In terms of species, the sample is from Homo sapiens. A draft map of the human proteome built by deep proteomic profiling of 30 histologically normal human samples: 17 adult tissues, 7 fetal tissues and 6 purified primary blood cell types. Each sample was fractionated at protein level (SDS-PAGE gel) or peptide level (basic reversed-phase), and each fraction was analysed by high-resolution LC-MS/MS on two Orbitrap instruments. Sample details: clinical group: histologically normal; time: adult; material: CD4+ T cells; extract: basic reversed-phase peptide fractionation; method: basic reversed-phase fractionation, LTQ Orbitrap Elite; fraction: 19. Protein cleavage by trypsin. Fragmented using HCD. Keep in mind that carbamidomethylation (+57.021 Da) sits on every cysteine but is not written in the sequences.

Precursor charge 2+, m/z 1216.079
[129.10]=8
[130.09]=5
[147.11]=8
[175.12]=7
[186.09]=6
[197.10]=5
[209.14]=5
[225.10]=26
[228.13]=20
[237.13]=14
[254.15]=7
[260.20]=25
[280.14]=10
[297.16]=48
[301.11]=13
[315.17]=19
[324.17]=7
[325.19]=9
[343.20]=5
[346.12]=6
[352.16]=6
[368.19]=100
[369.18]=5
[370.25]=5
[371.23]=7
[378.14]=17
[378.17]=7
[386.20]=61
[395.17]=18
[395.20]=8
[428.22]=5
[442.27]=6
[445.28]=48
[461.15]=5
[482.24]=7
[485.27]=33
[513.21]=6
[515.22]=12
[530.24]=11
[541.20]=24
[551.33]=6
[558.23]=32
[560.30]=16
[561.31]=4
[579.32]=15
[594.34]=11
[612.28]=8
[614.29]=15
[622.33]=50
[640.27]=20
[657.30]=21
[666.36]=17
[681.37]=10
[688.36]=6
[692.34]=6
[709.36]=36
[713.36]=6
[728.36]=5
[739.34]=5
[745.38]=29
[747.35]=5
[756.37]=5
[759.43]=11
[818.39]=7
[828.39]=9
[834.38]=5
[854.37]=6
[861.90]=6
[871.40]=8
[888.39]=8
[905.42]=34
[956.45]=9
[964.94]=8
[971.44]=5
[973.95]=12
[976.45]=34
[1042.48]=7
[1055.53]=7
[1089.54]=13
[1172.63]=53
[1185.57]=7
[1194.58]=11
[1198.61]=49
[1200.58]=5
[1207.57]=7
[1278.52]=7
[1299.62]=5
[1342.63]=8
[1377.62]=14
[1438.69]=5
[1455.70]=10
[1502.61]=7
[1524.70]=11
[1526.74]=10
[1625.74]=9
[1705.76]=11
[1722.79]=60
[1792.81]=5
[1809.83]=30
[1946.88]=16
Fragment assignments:
ion	m/z
y_1 +K	147.11
y_2 +L	260.20
y_4 +GQ	445.28
y_5 +D	560.30
y_6 +Q	688.36
y_7 +G	745.38
y_8 +C	905.42
y_9 +A	976.45
y_10 +L	1089.54
y_12 +CQ	1377.62
y_13 +F	1524.70
y_14 +T	1625.74
y_15 +P	1722.79
y_15++	861.90
y_16 +S	1809.83
y_17 +H	1946.88
y_17++	973.95
b_2 +(+43.01)-AL	228.13
b_3 +S	315.17
b_4 +A	386.20
b_5 +V	485.27
b_6 +H	622.33
b_7 +S	709.36
b_12	1342.63
b_13 +L	1455.70
b_13++	728.36
b_14 +A	1526.74
y_1-H2O	129.10
y_1-NH3	130.09
y_3-H2O	370.25
y_3-NH3	371.23
y_8-NH3	888.39
y_11-NH3	1200.58
y_15-NH3	1705.76
y_16-NH3	1792.81
y_17-H2O++	964.94
b_3-H2O	297.16
b_4-H2O	368.19
b_13-NH3	1438.69
a_6	594.34
a_7	681.37
prec-NH3++	1207.57
internal GQ	186.09
internal HS-CO	197.10
internal VH-CO	209.14
internal HS	225.10
internal VH	237.13
internal GQD	301.11
internal VHS	324.17
internal CGQ	346.12
internal SAVH	395.20
internal CGQD	461.15
internal PTFCQL	747.35
Match: (+43.01)-ALSAVHSPTFCQLACGQDGQLK
Assignment confidence: 99%
Modified residues: carbamylation on the N-terminus; Chemical formula: C102H163N31O34S2; Explained intensity: 64%; Bond coverage: 18 of 21; Protein: Ribonucleoprotein PTB-binding 1 (RAVER1, Q8IY67); Organism: Homo sapiens; Measured neutral mass: 2430.143 Da; Order not shown by the fragments: A1-L2, C11-Q12, G19-Q20